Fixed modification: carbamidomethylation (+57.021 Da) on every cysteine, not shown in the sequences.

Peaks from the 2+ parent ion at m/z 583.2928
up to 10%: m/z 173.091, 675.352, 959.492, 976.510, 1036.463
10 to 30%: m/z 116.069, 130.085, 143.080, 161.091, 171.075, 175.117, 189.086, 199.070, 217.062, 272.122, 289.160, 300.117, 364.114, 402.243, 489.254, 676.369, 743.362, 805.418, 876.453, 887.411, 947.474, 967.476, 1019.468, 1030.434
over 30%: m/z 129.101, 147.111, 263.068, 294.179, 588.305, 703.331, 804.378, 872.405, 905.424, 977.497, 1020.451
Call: STTAQ[Deamidated]RPEFK
Certainty: 0.99
PTMs: deamidation on Q5
Share of listed intensity explained: 39%
Cleavages seen: 7 of 9
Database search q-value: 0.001
Protein match: Aldehyde dehydrogenase (Fjoh_2967, A5FFM7)
Measured neutral mass: 1164.571 Da
Assigned peaks:
ion	m/z
y1-H2O	129.101
y1-NH3	130.085
y1	147.111
a2	161.091
b2-H2O	171.075
b2	189.086
b3-H2O	272.122
y2	294.179
y8²⁺	489.254
y5	676.369
b7	743.362
y6	805.418
b8	872.405
y7	876.453
y8-H2O	959.492
y8	977.497
b9	1019.468

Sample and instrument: Material from Flavobacterium johnsoniae UW101 was analysed. Sample details: strain: UW101; material: soluble fraction; extract: SDS-PAGE gel bands, trypsin digest. The protease here was trypsin. Note that the instrument was Orbitrap Fusion Lumos.